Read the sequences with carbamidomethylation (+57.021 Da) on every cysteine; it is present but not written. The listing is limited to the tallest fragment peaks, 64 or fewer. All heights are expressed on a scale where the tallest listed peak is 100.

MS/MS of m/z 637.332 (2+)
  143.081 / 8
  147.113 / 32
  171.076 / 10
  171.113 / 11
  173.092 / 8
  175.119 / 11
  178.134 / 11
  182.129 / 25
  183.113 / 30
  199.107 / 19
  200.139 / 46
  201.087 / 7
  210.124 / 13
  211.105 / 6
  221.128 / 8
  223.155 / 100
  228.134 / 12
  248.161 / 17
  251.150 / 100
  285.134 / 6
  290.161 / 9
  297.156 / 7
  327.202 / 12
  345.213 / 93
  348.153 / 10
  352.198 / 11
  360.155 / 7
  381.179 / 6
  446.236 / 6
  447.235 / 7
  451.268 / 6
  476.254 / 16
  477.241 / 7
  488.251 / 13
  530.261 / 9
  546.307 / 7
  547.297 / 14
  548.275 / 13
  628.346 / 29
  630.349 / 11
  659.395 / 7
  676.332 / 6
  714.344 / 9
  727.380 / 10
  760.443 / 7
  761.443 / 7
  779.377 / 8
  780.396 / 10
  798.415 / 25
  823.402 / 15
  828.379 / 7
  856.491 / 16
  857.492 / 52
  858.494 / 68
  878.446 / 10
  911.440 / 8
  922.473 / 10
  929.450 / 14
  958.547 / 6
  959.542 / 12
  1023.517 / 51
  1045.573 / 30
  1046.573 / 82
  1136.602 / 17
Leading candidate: HLTVFEAMPTK
How sure: 99%
PTMs: none | Molecular formula: C58H92N14O16S | Protein: Inhibitor of carbonic anhydrase (Inhca, Q9DBD0) | Residues: 226-236 | Species: Mus musculus | Order taken from the database: none
Peak identities:
y1	147.113
PT-CO internal	171.113
EA-CO internal	173.092
PT internal	199.107
EA internal	201.087
a2	223.155
y2	248.161
b2	251.150
y3-H2O	327.202
y3	345.213
FEA internal	348.153
b3	352.198
b4	451.268
y4	476.254
y5-NH3	530.261
y5	547.297
y6	676.332
b6	727.380
b7	798.415
y7	823.402
b8-H2O	911.440
y8	922.473
b8	929.450
y9	1023.517
y10	1136.602
Probably co-isolated: KPFDPENTEEAEFHVDESTTVK, 4+, precursor 638.05. Ions: b4 488.251, b6 714.344, y7 779.377, y8 878.446

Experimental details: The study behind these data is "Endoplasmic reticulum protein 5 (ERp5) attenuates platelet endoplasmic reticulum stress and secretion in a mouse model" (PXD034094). Sample origin: Mus musculus. Sample conditions: genotype: wild type; material: platelet releasate; treatment: thrombin 0.5 U/ml; time: 5 min; sex: male. Enzyme used for proteolysis: trypsin. The peptide ions were fragmented by HCD; the mass spectrometer was Q Exactive HF.